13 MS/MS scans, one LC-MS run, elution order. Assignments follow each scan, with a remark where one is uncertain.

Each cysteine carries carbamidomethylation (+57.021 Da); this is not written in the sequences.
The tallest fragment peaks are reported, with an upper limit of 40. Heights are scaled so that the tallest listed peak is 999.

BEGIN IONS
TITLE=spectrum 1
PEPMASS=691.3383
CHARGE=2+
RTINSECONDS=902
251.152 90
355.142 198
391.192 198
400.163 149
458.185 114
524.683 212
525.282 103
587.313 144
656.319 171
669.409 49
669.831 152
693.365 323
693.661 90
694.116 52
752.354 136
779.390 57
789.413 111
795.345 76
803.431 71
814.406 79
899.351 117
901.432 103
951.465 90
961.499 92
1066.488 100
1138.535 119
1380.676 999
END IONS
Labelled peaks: none made
Peptide matches: no peptide assigned

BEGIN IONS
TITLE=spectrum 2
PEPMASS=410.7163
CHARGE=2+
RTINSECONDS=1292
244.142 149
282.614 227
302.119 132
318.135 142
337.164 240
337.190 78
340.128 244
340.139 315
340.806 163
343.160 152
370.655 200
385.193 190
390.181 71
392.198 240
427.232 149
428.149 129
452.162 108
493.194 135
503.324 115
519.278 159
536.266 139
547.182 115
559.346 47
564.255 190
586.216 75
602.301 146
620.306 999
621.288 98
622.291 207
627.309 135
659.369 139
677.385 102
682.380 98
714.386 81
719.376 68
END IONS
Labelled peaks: 343.160 int DLN, 392.198 y3, 602.301 y5-18, 620.306 y5, 719.376 y6
Peptide matches:
  TVDLNMK - 65%

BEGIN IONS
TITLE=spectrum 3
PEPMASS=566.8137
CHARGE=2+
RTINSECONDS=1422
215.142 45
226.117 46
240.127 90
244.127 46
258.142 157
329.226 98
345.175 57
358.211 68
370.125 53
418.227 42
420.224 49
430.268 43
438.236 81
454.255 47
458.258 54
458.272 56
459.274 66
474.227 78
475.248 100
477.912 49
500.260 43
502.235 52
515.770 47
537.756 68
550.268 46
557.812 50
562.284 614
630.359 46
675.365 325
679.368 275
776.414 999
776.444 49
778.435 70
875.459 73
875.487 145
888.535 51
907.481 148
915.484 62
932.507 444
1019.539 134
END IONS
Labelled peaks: none made
Peptide matches: no confident match

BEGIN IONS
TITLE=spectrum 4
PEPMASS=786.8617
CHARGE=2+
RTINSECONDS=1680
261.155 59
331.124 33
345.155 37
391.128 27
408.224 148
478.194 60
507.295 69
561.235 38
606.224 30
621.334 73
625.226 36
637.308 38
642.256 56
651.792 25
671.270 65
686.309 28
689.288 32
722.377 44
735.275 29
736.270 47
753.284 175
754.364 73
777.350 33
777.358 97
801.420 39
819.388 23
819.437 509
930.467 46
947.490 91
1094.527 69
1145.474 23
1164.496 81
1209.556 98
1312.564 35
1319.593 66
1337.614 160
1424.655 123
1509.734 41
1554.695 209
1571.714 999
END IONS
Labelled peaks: none made
Peptide matches: no peptide assigned
Part of the spectrum fits: FSQDM[+15.9949]QPTNVFGGK (2+), giving 261.155 y3, 408.224 y4, 478.194 b4, 507.295 y5, 621.334 y6, 625.226 b5, 753.284 b6, 819.437 y8, 947.490 y9, 1094.527 y10, 1164.496 b10, 1209.556 y11, 1337.614 y12, 1424.655 y13

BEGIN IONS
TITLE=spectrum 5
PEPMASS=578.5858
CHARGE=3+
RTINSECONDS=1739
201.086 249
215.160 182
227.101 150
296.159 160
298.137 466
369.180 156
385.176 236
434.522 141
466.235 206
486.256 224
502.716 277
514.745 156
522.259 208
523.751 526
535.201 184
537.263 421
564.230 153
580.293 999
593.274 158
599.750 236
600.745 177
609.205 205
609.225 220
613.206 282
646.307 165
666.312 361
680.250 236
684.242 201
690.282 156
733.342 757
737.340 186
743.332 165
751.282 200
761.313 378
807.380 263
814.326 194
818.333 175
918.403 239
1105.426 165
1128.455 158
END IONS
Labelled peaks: 600.745 y9-17(2+), 761.313 b7
Peptide matches:
  RTDGSEDQDHRMMR - 50%

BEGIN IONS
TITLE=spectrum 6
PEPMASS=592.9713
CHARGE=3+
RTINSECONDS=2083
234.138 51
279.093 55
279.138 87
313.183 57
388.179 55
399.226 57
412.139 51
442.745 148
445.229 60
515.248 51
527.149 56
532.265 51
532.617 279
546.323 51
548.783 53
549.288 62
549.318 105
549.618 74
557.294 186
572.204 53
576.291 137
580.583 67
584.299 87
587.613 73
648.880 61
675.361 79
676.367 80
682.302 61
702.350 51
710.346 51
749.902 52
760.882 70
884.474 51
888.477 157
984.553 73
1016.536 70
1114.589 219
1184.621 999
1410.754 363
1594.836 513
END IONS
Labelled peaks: none made
Peptide matches: no confident match

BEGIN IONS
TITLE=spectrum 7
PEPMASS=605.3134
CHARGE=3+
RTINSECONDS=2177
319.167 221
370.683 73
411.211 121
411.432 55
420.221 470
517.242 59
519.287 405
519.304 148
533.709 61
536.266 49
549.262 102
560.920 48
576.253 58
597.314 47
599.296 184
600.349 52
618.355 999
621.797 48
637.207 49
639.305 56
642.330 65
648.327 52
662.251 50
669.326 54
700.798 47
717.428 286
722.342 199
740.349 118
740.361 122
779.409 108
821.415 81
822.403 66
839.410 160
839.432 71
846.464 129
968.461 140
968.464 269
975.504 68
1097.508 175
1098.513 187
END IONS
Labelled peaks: none made
Peptide matches: no peptide assigned

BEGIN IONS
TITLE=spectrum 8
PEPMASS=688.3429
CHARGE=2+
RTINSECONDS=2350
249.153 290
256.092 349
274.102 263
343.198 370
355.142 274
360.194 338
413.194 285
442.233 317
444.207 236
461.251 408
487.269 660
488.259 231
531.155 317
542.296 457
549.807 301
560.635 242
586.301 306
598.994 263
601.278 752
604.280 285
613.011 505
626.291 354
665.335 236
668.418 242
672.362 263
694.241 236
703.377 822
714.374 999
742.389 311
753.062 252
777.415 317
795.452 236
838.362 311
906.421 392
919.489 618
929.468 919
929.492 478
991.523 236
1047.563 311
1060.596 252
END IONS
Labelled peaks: none made
Peptide matches: unassigned

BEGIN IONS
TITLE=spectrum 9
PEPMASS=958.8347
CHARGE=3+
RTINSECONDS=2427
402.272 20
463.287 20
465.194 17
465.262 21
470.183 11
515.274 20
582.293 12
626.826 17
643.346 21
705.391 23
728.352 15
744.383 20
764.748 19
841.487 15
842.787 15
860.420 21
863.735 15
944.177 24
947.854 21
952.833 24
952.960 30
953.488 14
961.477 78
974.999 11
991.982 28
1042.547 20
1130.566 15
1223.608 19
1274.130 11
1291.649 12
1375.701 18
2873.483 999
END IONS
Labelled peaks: none made
Peptide matches: unknown

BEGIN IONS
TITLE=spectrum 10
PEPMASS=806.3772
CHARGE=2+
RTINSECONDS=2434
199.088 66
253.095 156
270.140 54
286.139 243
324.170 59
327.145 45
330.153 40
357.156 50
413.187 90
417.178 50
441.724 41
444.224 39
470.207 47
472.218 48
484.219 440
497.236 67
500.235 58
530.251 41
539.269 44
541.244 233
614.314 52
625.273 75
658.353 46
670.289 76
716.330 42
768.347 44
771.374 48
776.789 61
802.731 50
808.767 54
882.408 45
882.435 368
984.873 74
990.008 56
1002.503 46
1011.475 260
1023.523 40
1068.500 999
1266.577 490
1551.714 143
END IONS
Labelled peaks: none made
Peptide matches: not identified

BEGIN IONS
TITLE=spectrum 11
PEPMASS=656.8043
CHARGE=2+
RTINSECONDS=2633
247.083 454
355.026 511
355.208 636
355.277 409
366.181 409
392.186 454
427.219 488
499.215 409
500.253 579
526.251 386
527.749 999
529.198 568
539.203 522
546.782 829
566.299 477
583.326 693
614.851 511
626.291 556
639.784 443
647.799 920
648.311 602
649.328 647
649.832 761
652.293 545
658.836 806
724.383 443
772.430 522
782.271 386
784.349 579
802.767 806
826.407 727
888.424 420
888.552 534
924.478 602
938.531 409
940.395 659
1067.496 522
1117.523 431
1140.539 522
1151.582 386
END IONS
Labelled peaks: none made
Peptide matches: unknown

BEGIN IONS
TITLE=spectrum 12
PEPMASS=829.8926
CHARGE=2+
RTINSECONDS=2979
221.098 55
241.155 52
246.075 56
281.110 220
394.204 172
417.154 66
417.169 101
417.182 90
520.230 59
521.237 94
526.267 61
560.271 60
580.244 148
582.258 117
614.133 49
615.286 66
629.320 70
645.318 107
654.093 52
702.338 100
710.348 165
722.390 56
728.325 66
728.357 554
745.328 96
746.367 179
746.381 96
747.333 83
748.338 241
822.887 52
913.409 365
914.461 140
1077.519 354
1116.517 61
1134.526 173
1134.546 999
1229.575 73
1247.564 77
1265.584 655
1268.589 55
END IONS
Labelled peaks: none made
Peptide matches: no reliable match

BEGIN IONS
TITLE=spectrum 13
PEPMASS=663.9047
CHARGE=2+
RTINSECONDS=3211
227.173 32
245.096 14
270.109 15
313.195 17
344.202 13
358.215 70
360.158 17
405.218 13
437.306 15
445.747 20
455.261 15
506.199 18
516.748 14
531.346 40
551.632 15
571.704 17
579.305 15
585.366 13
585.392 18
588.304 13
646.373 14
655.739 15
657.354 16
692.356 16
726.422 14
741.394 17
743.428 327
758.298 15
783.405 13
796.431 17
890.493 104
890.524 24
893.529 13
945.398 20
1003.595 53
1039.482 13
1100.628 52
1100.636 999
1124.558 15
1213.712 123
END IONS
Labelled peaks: none made
Peptide matches: no confident match

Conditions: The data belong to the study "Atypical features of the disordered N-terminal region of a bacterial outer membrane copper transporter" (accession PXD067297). The sample comes from Caulobacter vibrioides NA1000. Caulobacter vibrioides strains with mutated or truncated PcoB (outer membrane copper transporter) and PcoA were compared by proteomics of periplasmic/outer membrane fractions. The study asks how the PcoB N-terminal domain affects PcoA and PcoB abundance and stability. Sample conditions: strain: NA1000; medium: PYE. Digestion: trypsin. Measurements were performed with timsTOF Pro as the instrument.